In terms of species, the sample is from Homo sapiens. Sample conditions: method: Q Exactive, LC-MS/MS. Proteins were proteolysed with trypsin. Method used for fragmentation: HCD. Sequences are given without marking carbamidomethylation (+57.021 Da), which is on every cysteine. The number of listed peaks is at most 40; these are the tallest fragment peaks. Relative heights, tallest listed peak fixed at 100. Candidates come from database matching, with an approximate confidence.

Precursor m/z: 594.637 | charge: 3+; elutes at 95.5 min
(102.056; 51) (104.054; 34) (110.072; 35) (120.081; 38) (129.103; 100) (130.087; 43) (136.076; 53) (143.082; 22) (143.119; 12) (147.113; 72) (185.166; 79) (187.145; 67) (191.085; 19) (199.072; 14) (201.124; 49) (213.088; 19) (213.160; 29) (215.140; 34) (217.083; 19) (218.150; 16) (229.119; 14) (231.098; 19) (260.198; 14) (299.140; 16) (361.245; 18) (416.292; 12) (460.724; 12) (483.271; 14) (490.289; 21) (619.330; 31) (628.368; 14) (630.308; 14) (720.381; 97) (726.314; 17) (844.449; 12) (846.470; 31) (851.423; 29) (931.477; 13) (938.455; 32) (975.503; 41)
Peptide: TLKGLN[+0.9840]SESMTEETLK
Probability correct: 0.99
Mods: deamidation on N6
Chemical formula: C74H128N18O30S
Monoisotopic mass: 1780.8764 Da
Matched intensity: 65%
Cleavages seen: 10 of 15
Source protein: Carbamoyl-phosphate synthase [ammonia], mitochondrial (CPS1, P31327)
Location: 890-905
Precursor neutral mass: 1780.889 Da
Stretches of unproven order: T1-L2, K3-N6, S7-E8
Peak labels: {"129.10": "y1-H2O", "720.38": "y6", "147.11": "y1", "187.15": "a2", "102.06": "imm(E)", "201.12": "internal LN[+0.9840]-CO", "130.09": "y1-NH3", "104.05": "imm(M)", "215.14": "b2", "938.46": "y8", "619.33": "y5", "851.42": "y7", "490.29": "y4", "217.08": "internal SE", "231.10": "internal TE", "213.09": "internal TE-H2O", "361.25": "y3", "199.07": "internal SE-H2O", "628.37": "b6", "260.20": "y2", "229.12": "internal LN[+0.9840]", "931.48": "b9", "844.45": "b8", "460.72": "y8-H2O^2"}